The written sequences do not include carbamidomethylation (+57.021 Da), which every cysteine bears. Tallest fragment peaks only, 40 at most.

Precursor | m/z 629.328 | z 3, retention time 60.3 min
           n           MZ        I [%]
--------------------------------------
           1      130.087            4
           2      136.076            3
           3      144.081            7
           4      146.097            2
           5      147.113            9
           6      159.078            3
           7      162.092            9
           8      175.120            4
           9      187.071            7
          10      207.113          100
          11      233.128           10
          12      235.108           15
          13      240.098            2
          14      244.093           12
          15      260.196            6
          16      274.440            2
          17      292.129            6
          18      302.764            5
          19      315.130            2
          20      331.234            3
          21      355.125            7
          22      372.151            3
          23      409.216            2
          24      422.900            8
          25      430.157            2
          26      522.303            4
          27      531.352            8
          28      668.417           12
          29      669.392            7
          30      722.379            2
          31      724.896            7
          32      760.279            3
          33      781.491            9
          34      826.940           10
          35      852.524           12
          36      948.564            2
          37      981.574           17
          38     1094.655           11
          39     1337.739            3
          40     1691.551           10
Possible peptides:
1) SFGEQDQLEALHSLAIK (confidence 99%)
Mods: none
Molecular formula: C83H132N22O28
Monoisotopic mass: 1884.9581 Da
Matched intensity: 72%
Bond coverage: 12 of 16
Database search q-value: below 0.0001
Measured neutral mass: 1884.962 Da
Peaks accounted for:
130.087: y1-NH3
147.113: y1
159.078: int. GE-CO
187.071: int. GE
207.113: a2
235.108: b2
244.093: int. QD
260.196: y2
292.129: b3
315.130: int. GEQ
331.234: y3
372.151: int. QDQ
430.157: int. GEQD
531.352: y5
668.417: y6
724.896: y13-NH3^2+
781.491: y7
852.524: y8
981.574: y9
1094.655: y10
1337.739: y12

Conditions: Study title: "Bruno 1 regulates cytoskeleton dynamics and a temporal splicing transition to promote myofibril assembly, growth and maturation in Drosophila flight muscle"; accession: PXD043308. This one is from Drosophila melanogaster. Conditions of this sample: material: flight muscle. Proteins were digested with trypsin. Instrument: Q Exactive HF (fragmentation by HCD).